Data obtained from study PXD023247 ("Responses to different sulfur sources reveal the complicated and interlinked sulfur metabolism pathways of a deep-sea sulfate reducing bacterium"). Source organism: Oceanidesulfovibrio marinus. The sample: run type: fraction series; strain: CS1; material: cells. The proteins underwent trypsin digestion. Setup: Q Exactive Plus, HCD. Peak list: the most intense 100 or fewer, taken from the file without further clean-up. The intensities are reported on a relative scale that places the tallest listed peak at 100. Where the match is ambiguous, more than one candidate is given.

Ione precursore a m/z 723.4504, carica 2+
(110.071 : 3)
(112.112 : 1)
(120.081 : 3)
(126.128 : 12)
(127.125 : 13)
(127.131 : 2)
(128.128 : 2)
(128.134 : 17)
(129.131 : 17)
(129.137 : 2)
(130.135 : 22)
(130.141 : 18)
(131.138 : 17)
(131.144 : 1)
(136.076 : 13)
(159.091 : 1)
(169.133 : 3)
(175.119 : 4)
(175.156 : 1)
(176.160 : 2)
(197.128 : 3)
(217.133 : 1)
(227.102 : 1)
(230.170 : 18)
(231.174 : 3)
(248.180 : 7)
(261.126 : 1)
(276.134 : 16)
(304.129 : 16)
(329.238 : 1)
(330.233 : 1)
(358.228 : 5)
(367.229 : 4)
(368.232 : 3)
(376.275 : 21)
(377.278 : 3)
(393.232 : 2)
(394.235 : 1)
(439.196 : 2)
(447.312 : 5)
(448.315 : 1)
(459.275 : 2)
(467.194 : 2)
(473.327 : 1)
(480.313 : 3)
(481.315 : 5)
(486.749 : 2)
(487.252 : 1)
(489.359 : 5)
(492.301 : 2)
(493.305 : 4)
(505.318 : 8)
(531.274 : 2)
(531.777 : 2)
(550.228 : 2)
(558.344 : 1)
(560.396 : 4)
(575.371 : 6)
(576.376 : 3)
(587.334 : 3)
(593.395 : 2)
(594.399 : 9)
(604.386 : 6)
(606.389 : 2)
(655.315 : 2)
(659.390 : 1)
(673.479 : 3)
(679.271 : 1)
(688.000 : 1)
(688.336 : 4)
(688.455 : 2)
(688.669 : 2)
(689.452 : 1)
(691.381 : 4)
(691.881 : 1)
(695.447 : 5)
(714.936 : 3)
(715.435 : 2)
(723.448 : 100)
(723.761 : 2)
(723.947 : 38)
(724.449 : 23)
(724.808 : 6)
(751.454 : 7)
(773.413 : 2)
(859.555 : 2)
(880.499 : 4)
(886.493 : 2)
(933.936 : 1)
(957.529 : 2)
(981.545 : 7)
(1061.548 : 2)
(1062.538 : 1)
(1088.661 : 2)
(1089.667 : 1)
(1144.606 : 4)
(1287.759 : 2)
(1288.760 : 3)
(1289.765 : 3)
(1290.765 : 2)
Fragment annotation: 126.128 (tag reporter); 127.125 (tag reporter); 127.131 (tag reporter); 128.128 (tag reporter); 128.134 (tag reporter); 129.131 (tag reporter); 129.137 (tag reporter); 130.135 (tag reporter); 130.141 (tag reporter); 131.138 (tag reporter); 131.144 (tag reporter); 159.091 (imm(W)); 230.170 (whole tag); 231.174 (whole tag isotope); 330.233 (a1); 358.228 (b1); 376.275 (y1); 377.278 (y1 isotope); 459.275 (b2); 489.359 (y2); 560.396 (y3); 587.334 (b3); 673.479 (y4); 714.936 (precursor-NH3++); 715.435 (precursor-NH3++ isotope); 723.448 (precursor++); 723.947 (precursor++ isotope); 724.449 (precursor++ 2nd isotope); 773.413 (b4); 859.555 (y5); 886.493 (b5); 957.529 (b6); 1088.661 (y7); 1089.667 (y7 isotope)
Rank 1: [TMT6plex]-QTQWLALK[TMT6plex]
How sure: very strong
Modified residues: a TMT 6/10/11-plex tag on the N-terminus and a TMT 6/10/11-plex tag on K8
Elemental formula: C62[13C]8H114N14[15N]2O16
Error: +3.8 ppm
Matched intensity: 62%
Cleavages seen: 7 of 7
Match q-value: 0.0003
From protein: 4-alpha-glucanotransferase (malQ, A0A6P1ZBY7)
Residues: 196-203
Measured neutral mass: 1444.886 Da
Specificity: one end was not made by the enzyme
Order taken from the database: none